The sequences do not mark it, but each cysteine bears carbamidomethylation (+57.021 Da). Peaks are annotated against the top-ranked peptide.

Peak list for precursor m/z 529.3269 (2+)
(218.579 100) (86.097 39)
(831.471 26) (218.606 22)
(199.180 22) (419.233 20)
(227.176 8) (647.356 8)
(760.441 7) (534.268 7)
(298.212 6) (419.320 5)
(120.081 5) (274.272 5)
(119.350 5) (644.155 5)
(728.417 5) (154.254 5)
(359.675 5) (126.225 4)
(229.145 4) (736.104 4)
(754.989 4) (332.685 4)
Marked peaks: {"534.268": "y4", "647.356": "y5 +I", "760.441": "y6 +L", "831.471": "y7 +A", "227.176": "b2 +LL", "298.212": "b3 +A", "199.180": "a2", "86.097": "L/I immonium"}
Plausible peptides:
* LLALIDMIR (99%)
Mods: none
Elemental formula: C48H88N12O12S
Calculated mass: 1056.6365 Da
Intensity explained: 38%
Bonds covered: 4 of 8
Measured neutral mass: 1056.639 Da
Order not fixed by the main ion series: D6-R9

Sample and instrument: Taxon: Drosophila melanogaster. Recorded for this sample: material: flight muscle. Cleaved with trypsin. Measured on Q Exactive HF (HCD).